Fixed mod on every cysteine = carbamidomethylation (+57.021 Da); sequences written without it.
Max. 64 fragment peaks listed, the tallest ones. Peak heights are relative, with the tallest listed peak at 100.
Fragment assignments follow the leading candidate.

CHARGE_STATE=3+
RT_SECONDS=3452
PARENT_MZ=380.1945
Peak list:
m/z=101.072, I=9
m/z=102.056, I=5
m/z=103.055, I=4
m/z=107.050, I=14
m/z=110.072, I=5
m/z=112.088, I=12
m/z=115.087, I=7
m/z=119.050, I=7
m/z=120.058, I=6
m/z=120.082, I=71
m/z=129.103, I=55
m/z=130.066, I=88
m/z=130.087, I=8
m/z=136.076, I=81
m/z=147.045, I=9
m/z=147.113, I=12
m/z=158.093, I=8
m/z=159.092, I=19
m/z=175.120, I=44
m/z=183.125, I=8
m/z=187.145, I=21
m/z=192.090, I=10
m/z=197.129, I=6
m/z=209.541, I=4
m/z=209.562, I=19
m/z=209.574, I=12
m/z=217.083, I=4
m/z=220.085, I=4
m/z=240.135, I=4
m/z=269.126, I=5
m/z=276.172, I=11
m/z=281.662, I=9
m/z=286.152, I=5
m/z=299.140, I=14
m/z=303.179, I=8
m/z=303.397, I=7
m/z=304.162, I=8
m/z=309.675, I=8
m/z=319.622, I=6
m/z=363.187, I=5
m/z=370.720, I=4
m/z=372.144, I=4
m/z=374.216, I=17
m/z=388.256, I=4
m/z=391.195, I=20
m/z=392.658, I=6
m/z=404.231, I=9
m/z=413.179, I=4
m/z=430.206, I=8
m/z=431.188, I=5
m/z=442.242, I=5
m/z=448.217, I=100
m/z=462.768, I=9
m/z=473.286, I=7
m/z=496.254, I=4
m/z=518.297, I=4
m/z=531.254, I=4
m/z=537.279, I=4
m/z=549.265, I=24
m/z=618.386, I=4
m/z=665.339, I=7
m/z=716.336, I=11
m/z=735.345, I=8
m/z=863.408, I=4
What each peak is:
175.120 y1
304.162 y2
391.195 y3
448.217 y4
549.265 y5
735.345 y6
863.408 y7
496.254 y8++
276.172 b2
404.231 b3
158.093 y1-NH3
286.152 y2-H2O
430.206 y4-H2O
431.188 y4-NH3
531.254 y5-H2O
101.072 immonium Q
102.056 immonium E
112.088 immonium R-NH3
120.082 immonium F
159.092 immonium W
Peptide matches:
* FKQWTGSER: 99%
Modifications: none
Formula: C51H75N15O15
Mass error: +4.4 ppm
Bond coverage: 8 of 8

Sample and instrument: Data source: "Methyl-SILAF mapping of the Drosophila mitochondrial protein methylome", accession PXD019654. Species: Drosophila melanogaster. Proteins were digested with trypsin. Fragmented by HCD.